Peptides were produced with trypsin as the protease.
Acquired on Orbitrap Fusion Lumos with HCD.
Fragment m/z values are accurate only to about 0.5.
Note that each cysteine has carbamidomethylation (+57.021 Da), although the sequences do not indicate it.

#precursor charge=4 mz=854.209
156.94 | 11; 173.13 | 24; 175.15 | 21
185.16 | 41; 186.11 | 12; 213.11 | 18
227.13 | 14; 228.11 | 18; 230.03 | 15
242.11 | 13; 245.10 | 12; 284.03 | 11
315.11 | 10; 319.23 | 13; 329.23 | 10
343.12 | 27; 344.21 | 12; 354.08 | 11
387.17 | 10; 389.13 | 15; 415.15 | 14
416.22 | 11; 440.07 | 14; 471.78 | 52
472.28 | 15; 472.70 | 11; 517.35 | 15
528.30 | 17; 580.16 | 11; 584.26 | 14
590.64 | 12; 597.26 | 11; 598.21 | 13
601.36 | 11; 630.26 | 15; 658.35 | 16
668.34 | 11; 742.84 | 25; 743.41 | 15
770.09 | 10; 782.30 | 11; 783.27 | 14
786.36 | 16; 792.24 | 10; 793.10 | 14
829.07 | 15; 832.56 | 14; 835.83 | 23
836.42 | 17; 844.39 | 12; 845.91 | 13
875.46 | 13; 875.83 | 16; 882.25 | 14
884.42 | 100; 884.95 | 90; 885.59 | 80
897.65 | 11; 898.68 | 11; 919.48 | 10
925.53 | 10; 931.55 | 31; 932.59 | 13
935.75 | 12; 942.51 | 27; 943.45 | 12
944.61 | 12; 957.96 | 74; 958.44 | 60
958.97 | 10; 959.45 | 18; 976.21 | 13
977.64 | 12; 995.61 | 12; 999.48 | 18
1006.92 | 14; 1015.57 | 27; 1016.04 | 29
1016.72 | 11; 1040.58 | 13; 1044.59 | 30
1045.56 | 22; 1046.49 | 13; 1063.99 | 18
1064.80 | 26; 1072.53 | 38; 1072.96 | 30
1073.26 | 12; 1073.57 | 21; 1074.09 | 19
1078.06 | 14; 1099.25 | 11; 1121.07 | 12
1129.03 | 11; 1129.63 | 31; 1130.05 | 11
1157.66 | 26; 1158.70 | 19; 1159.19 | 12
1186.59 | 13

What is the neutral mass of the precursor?
Neutral mass: 3412.807 Da; formula: (m/z − 1.00728) × 4.

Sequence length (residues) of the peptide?
29 residues.

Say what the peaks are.
175.15 y1, 416.22 y3, 658.35 y5, 942.51 y7, 471.78 y7++, 835.83 y14++, 884.42 y15++, 957.96 y16++, 1015.57 y17++, 1072.53 y18++, 1129.03 y19++, 213.11 b2, 415.15 b4, 528.30 b5, 931.55 b8, 1044.59 b9, 1157.66 b10, 925.53 y7-NH3, 185.16 a2, 932.59 b8 iso1, 943.45 y7 iso1, 1045.56 b9 iso1, 1158.70 b10 iso1

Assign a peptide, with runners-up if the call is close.
1. LVSDLKQFLILNDFPSVNEAIDQRNQQLR (secure)

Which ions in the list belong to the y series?
y1, y3, y5, y7, y14, y15, y16, y17, y18 and y19.

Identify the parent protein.
Mediator of RNA polymerase II transcription subunit 22 (MED22, Q15528), residues 78 to 106.

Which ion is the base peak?
Peak at m/z 884.42, assigned y15++: the last 15 residues (PSVNEAIDQRNQQLR), charge 2+.